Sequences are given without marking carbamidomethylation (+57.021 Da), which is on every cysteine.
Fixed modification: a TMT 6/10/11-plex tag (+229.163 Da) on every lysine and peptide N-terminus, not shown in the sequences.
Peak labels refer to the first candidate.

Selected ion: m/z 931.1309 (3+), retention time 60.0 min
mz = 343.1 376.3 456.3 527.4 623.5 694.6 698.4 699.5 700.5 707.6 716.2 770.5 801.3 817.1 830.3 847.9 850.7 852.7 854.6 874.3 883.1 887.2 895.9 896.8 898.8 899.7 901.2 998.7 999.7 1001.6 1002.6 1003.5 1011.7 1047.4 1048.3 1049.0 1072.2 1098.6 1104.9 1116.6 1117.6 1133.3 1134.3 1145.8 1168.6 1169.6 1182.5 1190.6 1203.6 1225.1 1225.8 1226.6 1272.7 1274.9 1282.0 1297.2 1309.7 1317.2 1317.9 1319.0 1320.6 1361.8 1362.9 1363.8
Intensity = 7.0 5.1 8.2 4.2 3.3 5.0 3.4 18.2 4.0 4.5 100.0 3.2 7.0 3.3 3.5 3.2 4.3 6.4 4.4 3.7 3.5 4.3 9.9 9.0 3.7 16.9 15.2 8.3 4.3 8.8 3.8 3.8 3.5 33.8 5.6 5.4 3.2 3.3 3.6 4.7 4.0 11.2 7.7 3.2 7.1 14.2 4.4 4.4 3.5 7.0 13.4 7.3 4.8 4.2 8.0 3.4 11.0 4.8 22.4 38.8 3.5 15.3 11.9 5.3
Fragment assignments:
y3 +SCK 623.5
y4 +A 694.6
y5 +C 854.6
y6 +F 1001.6
y7 +D 1116.6
y8 +R 1272.7
y10++ +GT 716.2
y15++ 1011.7
y16++ +A 1047.4
y18++ +GD 1133.3
y19++ +A 1168.6
y20++ +L 1225.1
b2 +LL 456.3
b5 +AGD 699.5
b6 +A 770.5
b7 +E 899.7
b8 +V 998.7
b9 +F 1145.8
b11 +TD 1361.8
b15++ 895.9
y7-H2O 1098.6
b5 M+1 700.5
b8 M+1 999.7
y7 M+1 1117.6
b11 M+1 1362.9
Peptide call: LLAGDAEVFTDGTRDFCASCK 0.99
Mods: only the fixed ones | Chemical formula: C114[13C]8H193N29[15N]2O39S2 | Share of listed intensity explained: 53% | Protein's organism: Pelagomonas calceolata | Residues whose order the peaks leave open: G4-D5, T10-D11, G12-T13, S19-K21

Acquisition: organism=Pelagomonas calceolata. Recorded for this sample: strain: CCMP1756; material: cells; medium: Aquil synthetic seawater; mixed conditions: iron replete, deplete and resupply at high and low light, day and night, plus pooled reference; fraction: 9. The protein sample was treated with trypsin for digestion. Peptides were fragmented with CID and the spectra were recorded on LTQ Orbitrap Velos. The fragment scans are low resolution (about ±0.5 m/z).